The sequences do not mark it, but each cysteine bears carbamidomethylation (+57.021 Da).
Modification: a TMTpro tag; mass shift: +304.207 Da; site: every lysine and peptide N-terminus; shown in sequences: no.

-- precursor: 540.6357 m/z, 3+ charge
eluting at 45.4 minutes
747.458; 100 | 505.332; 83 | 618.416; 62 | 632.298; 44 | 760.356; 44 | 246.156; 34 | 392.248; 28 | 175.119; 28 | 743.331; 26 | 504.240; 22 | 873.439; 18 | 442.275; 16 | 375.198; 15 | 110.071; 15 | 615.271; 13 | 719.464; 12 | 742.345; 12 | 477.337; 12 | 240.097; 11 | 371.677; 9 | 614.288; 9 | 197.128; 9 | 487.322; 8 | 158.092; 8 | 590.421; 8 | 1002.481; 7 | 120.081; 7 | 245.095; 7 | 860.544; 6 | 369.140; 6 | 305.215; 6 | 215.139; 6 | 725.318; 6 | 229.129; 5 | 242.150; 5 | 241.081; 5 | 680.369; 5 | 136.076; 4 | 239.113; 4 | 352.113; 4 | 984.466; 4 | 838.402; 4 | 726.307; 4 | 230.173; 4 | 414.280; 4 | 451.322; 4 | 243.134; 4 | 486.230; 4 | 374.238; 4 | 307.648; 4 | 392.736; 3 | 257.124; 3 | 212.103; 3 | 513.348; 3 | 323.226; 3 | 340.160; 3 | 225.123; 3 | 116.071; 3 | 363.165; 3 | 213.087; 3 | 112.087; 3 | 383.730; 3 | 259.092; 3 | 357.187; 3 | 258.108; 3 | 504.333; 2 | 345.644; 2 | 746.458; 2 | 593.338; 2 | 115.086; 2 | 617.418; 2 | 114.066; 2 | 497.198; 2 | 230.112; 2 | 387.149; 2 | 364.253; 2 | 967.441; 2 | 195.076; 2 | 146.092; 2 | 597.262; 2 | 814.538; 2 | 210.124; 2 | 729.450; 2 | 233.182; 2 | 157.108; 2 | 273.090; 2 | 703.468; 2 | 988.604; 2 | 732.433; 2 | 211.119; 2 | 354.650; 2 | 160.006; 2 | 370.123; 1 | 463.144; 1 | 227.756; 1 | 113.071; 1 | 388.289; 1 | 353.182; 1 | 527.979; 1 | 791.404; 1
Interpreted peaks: 175.119 (y1 +R) | 246.156 (y2 +A) | 375.198 (y3 +E) | 504.240 (y4 +E) | 632.298 (y5 +Q) | 760.356 (y6 +Q) | 873.439 (y7 +I) | 1002.481 (y8 +E) | 392.248 (b1 +S) | 505.332 (b2 +L) | 618.416 (b3 +L) | 747.458 (b4 +E) | 860.544 (b5 +I) | 988.604 (b6 +Q) | 157.108 (y1-H2O) | 158.092 (y1-NH3) | 229.129 (y2-NH3) | 357.187 (y3-H2O) | 486.230 (y4-H2O) | 614.288 (y5-H2O) | 615.271 (y5-NH3) | 307.648 (y5-H2O²⁺) | 742.345 (y6-H2O) | 743.331 (y6-NH3) | 371.677 (y6-H2O²⁺) | 984.466 (y8-H2O) | 487.322 (b2-H2O) | 729.450 (b4-H2O) | 364.253 (a1) | 477.337 (a2) | 590.421 (a3) | 719.464 (a4) | 215.139 (int(LE-CO)) | 225.123 (int(LE-H2O)) | 230.112 (int(QE-CO)) | 240.097 (int(QE-H2O)) | 241.081 (int(EE-H2O)) | 242.150 (int(IQ)) | 243.134 (int(LE)) | 257.124 (int(QQ)) | 258.108 (int(QE)) | 259.092 (int(EE)) | 369.140 (int(QEE-H2O)) | 387.149 (int(QEE)) | 112.087 (immonium R-NH3) | 305.215 (whole tag)
Matches:
- SLLEIQQEEAR (0.99)
Modified residues: only the fixed ones
Precursor mass error: +0.1 ppm
Bonds covered: 10 of 10
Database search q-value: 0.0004
Taxon: Homo sapiens
Measured neutral mass: 1618.885 Da

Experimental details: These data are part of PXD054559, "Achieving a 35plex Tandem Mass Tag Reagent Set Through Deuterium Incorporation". This one is from Homo sapiens. Conditions of this sample: material: cells. The proteins had been digested by trypsin. The peptide ions were fragmented by HCD.